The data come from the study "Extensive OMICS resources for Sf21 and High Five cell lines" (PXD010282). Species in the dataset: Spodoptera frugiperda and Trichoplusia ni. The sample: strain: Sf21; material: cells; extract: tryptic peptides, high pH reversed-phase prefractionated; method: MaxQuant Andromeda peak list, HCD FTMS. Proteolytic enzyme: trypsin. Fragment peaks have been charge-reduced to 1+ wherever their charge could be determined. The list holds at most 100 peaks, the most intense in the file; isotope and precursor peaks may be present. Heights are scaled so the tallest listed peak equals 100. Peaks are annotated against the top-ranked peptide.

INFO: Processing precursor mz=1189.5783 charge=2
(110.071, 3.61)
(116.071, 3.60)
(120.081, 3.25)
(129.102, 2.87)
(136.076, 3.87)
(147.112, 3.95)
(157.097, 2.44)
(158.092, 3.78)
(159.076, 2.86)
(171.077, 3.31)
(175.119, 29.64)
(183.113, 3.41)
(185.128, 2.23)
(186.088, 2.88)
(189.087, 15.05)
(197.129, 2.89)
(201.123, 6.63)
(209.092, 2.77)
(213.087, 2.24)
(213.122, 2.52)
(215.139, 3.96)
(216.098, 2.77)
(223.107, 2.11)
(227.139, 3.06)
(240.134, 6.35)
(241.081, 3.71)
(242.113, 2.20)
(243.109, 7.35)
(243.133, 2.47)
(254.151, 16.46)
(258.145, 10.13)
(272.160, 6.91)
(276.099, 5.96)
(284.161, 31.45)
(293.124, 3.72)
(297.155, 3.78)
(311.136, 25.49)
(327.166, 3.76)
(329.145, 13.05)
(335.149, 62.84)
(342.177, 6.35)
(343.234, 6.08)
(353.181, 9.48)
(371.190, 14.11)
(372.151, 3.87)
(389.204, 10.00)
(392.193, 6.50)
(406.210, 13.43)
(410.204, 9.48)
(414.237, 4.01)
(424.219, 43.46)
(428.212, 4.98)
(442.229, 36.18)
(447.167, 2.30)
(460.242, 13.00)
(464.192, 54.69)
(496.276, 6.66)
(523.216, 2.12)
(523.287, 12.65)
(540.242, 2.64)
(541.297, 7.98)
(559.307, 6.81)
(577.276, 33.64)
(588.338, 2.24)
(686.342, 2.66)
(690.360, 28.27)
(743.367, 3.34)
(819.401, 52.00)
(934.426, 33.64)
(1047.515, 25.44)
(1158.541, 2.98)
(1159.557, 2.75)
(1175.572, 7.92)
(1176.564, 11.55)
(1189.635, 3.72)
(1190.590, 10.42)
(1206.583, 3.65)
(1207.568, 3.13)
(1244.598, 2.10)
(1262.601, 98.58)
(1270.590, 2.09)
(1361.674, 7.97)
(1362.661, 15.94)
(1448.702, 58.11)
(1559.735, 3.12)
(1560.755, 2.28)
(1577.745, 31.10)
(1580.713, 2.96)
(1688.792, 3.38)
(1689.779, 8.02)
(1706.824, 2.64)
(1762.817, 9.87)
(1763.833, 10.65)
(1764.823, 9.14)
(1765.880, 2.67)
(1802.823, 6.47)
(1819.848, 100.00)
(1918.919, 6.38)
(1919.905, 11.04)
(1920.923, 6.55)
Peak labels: 175.119 [y1], 335.149 [y2], 464.192 [y3], 577.276 [y4], 690.360 [y5], 819.401 [y6], 934.426 [y7], 1047.515 [y8], 1175.572 [y9], 1262.601 [y10], 1361.674 [y11], 1448.702 [y12], 1577.745 [y13], 1762.817 [y15], 1819.848 [y16], 1918.919 [y17], 189.087 [b2], 389.204 [b4], 460.242 [b5], 559.307 [b6], 1688.792 [b17], 158.092 [y1-NH3], 447.167 [y3-NH3], 1158.541 [y9-NH3], 1244.598 [y10-H2O], 1802.823 [y16-NH3], 171.077 [b2-H2O], 284.161 [b3-H2O], 371.190 [b4-H2O], 442.229 [b5-H2O], 541.297 [b6-H2O], 129.102 [internal VG-CO], 157.097 [internal VG], 159.076 [internal SA], 183.113 [internal LS-H2O], 186.088 [internal GQ], 197.129 [internal TL-H2O], 201.123 [internal LS], 215.139 [internal TL], 216.098 [internal SQ], 240.134 [internal SAV-H2O], 243.109 [internal GGQ], 243.133 [internal EL], 254.151 [internal LSA-H2O], 258.145 [internal SAV], 272.160 [internal LSA], 342.177 [internal VGGQ], 372.151 [internal GGQE], 1763.833 [y15 iso1], 1764.823 [y15 iso2]
Matches:
  STLSAVGGQESVSQLDELIEC[Carbamidomethyl]R (secure)
Modifications: carbamidomethylation on C21
Molecular formula: C97H164N28O39S
Calculated mass: 2377.1431 Da
Error: -0.5 ppm
Neutral mass: 2377.142 Da